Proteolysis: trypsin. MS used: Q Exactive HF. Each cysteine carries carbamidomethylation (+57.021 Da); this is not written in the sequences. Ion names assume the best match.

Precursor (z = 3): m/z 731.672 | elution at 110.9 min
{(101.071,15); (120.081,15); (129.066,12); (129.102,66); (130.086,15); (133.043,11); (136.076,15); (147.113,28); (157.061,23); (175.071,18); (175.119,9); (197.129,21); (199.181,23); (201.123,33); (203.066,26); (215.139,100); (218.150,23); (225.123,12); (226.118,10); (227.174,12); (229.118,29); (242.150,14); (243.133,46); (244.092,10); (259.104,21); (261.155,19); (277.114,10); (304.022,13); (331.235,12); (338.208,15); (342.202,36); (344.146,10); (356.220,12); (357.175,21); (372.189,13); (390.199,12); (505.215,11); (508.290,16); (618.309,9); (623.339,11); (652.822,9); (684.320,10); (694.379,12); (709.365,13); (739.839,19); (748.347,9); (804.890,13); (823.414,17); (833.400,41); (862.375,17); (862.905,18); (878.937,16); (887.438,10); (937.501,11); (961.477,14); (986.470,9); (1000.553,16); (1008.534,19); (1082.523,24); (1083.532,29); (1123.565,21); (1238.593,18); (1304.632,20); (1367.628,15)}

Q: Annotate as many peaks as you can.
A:
147.113 → y1
261.155 → y2
390.199 → y3
618.309 → y5
833.400 → y7
1304.632 → y11
652.822 → y11++
709.365 → y12++
823.414 → y14++
887.438 → y15++
203.066 → b2
129.102 → y1-H2O
130.086 → y1-NH3
372.189 → y3-H2O
878.937 → y15-NH3++
175.071 → a2
342.202 → internal DLI
344.146 → internal IDD
357.175 → internal QDL
101.071 → imm(Q)
133.043 → imm(C(cam))

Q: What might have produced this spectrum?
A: SDGCQDLIDDLKSQLDENK
ID confidence: 0.99

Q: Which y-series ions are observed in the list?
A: y1, y2, y3, y5, y7, y11, y12, y14 and y15.

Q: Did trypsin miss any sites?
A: 1 altogether: after K12.

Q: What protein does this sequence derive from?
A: Serine--tRNA ligase (serS, A0AAI8MNJ8), residues 65 to 83.